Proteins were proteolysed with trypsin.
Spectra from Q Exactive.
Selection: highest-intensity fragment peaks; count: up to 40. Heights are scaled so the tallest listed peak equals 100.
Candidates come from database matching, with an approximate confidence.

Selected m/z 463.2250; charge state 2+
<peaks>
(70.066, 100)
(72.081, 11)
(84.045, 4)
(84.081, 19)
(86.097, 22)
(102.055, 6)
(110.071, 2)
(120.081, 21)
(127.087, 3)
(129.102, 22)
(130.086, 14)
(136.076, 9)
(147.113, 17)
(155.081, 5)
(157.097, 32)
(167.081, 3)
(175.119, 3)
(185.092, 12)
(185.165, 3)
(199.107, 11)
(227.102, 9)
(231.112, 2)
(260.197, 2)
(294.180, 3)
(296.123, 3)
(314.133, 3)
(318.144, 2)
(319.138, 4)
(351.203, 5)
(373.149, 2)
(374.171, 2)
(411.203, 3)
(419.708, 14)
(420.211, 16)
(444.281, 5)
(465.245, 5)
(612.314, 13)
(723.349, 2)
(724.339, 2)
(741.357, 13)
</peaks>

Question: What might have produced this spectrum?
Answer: SPEFNGFK
Assignment confidence: very strong

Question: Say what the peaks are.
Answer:
70.066: imm. P
157.097: a2+
129.102: y1-H2O+
120.081: imm. F
84.081: imm. K-NH3
147.113: y1+
130.086: y1-NH3+
419.708: y7++
741.357: y6+
612.314: y5+
185.092: b2+
199.107: int(PE-CO)
227.102: int(PE)
102.055: imm. E
351.203: y3+
465.245: y4+
84.045: imm. E-H2O
319.138: int(FNG)
294.180: y2+
314.133: b3+
167.081: b2-H2O+
296.123: b3-H2O+
723.349: y6-H2O+
374.171: int(PEF)

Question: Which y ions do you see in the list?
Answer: y1, y2, y3, y4, y5, y6 and y7.

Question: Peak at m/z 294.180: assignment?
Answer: It is y2+ at m/z 294.180: the last 2 residues (FK), charge 1+.

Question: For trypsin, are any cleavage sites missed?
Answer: None.

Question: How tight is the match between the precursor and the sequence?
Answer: +1.4 ppm, based on a calculated m/z of 463.2243.